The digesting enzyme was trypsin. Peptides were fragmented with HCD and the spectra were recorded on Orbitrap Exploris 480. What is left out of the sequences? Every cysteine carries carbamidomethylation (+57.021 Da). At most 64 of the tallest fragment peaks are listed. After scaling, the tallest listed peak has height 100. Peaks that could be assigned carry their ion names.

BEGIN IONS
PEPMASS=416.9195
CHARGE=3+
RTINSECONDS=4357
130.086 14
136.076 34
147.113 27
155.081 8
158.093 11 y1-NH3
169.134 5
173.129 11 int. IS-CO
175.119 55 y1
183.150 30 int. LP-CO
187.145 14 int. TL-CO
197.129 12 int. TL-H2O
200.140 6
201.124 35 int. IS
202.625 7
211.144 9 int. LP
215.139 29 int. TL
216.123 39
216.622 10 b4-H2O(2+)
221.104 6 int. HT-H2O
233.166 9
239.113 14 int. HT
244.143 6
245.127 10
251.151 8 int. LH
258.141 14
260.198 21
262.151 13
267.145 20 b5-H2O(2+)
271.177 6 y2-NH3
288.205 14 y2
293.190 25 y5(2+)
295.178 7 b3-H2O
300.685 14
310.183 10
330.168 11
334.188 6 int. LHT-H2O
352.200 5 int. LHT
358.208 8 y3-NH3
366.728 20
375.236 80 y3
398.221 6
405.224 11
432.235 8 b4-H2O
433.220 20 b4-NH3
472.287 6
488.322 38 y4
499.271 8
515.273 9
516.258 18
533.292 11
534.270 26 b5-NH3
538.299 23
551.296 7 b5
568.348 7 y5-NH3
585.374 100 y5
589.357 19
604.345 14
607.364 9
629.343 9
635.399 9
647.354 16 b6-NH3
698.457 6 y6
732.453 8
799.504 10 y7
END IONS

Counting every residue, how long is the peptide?
A total of 11 residues.

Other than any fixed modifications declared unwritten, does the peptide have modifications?
No, none to report.

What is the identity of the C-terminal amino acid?
Arginine [R].

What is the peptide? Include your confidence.
QALHTLPISLR - high

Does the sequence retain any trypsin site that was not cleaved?
No missed sites.

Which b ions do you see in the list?
b5.